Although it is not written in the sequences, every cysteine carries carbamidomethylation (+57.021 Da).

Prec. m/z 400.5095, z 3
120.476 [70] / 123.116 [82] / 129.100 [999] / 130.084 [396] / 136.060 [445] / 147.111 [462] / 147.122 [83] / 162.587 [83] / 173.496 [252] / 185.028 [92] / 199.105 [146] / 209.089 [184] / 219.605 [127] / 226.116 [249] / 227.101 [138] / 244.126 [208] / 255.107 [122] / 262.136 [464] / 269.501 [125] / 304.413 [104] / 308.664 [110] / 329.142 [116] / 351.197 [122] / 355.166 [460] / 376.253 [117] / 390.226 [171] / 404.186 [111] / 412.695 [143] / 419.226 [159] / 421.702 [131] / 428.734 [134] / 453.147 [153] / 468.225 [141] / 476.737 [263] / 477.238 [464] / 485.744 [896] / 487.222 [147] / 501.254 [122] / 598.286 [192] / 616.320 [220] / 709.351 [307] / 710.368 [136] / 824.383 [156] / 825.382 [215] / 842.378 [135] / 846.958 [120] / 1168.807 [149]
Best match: MDRT(+79.97)PEKDK
Confidence: 99%
Other contenders: none found
Precursor error: +1.1 ppm
Explained intensity: 40%
From protein: E3 ubiquitin-protein ligase RBBP6 (RBBP6, Q7Z6E9)
Precursor neutral mass: 1198.507 Da
Order not fixed by the main ion series: M1-T4, P5-E6
Peak assignments: 147.111: y1+; 262.136: y2+; 390.226: y3+; 616.320: y5+; 308.664: y5++; 129.100: y1-H2O+; 130.084: y1-NH3+; 244.126: y2-H2O+; 501.254: y4-H2O+; 485.744: y8-H3PO4++; 453.147: int(DRT(+79.97))

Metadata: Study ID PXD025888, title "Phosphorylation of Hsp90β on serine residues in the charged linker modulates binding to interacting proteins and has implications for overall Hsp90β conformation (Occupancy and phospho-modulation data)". Sample: Homo sapiens. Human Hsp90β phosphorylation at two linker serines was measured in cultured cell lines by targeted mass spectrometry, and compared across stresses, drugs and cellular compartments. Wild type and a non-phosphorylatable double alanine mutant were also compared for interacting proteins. Measured on Orbitrap Fusion.